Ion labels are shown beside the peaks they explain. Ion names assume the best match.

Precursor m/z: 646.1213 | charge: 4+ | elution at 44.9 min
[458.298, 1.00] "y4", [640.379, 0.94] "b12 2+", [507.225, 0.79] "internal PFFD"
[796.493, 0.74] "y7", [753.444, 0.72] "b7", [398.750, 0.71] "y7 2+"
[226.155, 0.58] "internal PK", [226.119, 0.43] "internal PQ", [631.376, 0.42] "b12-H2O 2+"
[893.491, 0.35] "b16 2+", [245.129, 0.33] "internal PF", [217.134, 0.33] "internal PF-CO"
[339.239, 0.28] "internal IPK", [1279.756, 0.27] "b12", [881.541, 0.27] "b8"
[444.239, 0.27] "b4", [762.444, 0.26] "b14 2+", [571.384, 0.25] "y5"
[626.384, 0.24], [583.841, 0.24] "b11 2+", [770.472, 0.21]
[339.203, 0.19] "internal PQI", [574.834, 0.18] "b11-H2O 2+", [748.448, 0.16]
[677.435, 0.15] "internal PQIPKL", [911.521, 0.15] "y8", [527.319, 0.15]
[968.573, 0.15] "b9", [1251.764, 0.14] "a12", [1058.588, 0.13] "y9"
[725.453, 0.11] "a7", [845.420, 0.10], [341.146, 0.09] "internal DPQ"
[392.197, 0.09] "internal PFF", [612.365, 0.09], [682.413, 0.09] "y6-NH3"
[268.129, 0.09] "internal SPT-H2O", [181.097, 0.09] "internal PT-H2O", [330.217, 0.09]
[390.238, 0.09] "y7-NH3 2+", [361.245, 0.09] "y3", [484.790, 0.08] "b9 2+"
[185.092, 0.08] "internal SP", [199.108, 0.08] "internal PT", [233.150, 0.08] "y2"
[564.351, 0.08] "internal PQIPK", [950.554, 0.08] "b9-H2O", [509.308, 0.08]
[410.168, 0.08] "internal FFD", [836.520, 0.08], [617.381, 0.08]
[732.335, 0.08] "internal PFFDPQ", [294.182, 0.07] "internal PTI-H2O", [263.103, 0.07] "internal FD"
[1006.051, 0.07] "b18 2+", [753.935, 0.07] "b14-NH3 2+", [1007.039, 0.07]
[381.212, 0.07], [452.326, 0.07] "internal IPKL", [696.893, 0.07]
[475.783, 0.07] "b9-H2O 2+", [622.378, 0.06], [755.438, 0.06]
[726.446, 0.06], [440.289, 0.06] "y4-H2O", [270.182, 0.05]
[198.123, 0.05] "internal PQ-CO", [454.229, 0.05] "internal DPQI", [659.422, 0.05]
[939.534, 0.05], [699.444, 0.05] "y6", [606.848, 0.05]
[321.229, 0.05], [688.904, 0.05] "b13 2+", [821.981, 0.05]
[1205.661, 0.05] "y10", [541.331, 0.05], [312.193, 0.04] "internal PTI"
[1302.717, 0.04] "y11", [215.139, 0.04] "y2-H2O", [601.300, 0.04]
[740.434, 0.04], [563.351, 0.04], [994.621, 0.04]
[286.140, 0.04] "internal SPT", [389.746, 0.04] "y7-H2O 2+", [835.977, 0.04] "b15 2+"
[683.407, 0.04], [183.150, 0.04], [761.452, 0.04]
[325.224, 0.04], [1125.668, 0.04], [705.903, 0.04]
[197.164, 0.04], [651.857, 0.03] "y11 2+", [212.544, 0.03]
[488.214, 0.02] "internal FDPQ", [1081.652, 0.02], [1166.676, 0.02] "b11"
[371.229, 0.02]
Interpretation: GRVMPVLKSPTIPFFDPQIPKLT (prob. 0.99)
Mods: none
Elemental formula: C122H197N29O30S
Theoretical neutral mass: 2580.4502 Da
Share of listed intensity explained: 84%
Backbone bonds with an ion: 15 of 22
Protein match: Beta-casein (CSN2, P05814)
Location: 112-134
Order taken from the database: G1-M4, P5-L7, P10-T11, L22-T23

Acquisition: In terms of species, the sample is from Homo sapiens. Sample conditions: material: breast milk. Tandem mass spectra were obtained by HCD.